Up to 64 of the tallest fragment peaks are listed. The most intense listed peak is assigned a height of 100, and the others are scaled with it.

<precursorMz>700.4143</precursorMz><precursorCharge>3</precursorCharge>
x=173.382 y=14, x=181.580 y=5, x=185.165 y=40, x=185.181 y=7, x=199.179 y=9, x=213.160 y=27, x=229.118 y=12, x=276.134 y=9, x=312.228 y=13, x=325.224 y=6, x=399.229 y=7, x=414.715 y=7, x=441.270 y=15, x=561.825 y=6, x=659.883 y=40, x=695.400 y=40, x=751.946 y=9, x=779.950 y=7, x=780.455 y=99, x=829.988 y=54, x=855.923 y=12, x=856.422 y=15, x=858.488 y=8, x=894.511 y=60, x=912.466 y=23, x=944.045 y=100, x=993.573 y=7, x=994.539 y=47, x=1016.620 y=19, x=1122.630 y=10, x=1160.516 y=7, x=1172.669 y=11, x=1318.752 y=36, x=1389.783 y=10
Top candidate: LVVEVGIAPVKP(+15.99)AEFVIFR - moderate, 65%
Precursor neutral mass: 2098.221 Da
Ion assignments:
a2: 185.17
b2: 213.16
VE internal: 229.12
b3: 312.23
PVK internal: 325.22
b4: 441.27
y9^2+: 561.83
y11^2+: 659.88
y12^2+: 695.40
y13^2+: 751.95
y14^2+: 780.46
y15^2+: 829.99
y16^2+: 894.51
y17^2+: 944.05
y18^2+: 993.57
y8: 994.54
y9: 1122.63
y11: 1318.75
y12: 1389.78

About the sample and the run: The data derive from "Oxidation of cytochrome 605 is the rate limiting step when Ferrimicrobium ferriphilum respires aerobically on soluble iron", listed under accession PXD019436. Sampled organism(s): Ferrimicrobium acidiphilum DSM 19497. The sample: strain: DSM 19497; material: cells. The digestion used trypsin. Instrument: Orbitrap Fusion, HCD.